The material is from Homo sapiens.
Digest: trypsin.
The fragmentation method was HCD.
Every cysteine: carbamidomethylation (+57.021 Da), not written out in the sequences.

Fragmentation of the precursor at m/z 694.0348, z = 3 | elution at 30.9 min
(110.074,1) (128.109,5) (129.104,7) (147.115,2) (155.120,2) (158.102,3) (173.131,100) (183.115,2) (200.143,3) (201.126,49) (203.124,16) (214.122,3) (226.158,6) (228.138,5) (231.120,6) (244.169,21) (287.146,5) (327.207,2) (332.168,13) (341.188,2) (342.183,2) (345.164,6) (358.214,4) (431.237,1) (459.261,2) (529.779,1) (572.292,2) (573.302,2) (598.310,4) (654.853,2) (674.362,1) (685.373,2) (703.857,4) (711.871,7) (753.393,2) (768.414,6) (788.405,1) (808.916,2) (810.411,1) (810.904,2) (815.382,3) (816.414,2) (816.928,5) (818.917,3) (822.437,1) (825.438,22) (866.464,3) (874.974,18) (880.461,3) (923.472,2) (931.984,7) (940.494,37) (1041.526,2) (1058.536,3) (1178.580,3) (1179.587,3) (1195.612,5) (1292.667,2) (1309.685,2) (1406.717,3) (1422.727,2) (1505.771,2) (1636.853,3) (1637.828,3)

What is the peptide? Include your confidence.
{"TVMVNLNIHNRNTNTNPK": "99%"}

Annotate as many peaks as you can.
110.074: imm H
129.104: y1-18
147.115: y1
173.131: a2
183.115: b2-18
200.143: NL-28 internal
201.126: b2
203.124: VM-28 internal
214.122: VN internal
226.158: y2-18
228.138: NL internal
231.120: VM internal
244.169: y2
327.207: VNL internal
332.168: b3
341.188: y3-17
342.183: NLN internal
345.164: MVN internal
358.214: y3
431.237: b4
459.261: y4
529.779: y9^2
573.302: y5
598.310: y10^2
654.853: y11^2
674.362: y6
711.871: y12^2
768.414: y13^2
788.405: y7
816.928: y14-17^2
825.438: y14^2
866.464: y15-17^2
874.974: y15^2
931.984: y16-17^2
940.494: y16^2
1041.526: y9-17
1058.536: y9
1178.580: y10-17
1179.587: y10-17 isotope
1195.612: y10
1422.727: y12